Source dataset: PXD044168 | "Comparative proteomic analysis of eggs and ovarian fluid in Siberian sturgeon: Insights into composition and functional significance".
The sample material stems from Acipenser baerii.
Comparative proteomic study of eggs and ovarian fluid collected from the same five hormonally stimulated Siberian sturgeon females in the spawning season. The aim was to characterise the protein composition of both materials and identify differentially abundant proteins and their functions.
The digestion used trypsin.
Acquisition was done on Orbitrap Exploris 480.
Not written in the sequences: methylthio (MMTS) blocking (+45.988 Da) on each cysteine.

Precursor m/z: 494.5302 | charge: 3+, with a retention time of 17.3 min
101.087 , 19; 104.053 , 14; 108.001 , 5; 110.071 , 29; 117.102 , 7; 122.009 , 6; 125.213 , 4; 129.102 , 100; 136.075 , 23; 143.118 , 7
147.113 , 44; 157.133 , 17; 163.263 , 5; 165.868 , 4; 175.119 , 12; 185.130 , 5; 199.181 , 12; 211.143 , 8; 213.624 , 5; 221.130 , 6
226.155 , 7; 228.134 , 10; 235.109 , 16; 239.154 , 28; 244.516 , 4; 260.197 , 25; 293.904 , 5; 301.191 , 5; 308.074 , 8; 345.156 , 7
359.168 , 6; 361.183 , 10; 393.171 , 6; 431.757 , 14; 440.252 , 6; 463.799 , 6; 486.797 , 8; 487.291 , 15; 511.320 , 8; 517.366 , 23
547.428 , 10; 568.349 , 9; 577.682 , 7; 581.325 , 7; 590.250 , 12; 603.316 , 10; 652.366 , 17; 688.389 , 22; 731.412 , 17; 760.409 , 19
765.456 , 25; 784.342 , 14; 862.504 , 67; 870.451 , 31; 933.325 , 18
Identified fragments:
imm(H) 110.071
y1 175.119
y3 361.183
y5 590.250
y7 784.342
y8 933.325
Plausible peptides:
- KTCGLCGHNDGER, probability 85%
PTMs: only the fixed ones
Molecular formula: C55H92N20O20S4
Calculated monoisotopic mass: 1480.5680 Da
Precursor error: +0.5 ppm